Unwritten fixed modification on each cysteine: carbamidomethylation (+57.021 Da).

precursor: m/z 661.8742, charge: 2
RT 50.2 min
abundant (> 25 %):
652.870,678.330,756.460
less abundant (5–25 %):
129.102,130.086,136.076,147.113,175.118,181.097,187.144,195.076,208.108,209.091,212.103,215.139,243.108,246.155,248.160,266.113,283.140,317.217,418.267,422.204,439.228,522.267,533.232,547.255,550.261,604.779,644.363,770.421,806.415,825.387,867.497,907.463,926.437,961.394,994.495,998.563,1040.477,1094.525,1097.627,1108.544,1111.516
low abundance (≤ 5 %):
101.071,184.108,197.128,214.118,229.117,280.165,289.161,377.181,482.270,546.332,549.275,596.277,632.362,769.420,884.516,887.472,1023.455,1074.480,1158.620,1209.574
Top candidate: QPVNQPLQTGLK
Chance of being right: 99%
Lower-ranked matches: -
Mods: none
Monoisotopic mass: 1321.7354 Da
Precursor mass error: -1.2 ppm
Matched intensity: 48%
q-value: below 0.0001
Order not fixed by the main ion series: Q1-P2, P6-L7, G10-L11
Assigned peaks: 101.07 (a1), 129.10 (y1-H2O), 130.09 (y1-NH3), 147.11 (y1), 197.13 (internal PV), 208.11 (b2-H2O), 209.09 (b2-NH3), 214.12 (internal VN), 243.11 (internal NQ), 317.22 (y3), 418.27 (y4), 422.20 (b4-NH3), 439.23 (b4), 546.33 (y5), 549.28 (b5-H2O), 550.26 (b5-NH3), 652.87 (prec-H2O++), 756.46 (y7), 867.50 (y8-NH3), 884.52 (y8), 887.47 (b8-H2O), 998.56 (y9), 1097.63 (y10), 1158.62 (b11-H2O)
Probably co-isolated: NPANTFPYENR [z=2] - 175.12 (y1), 212.10 (b2), 283.14 (b3), 289.16 (y2), 825.39 (y6), 926.44 (y7), 1040.48 (y8), 1111.52 (y9)

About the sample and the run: Proteolytic enzyme: trypsin. Precursors were fragmented using HCD; instrument: Orbitrap Exploris 480.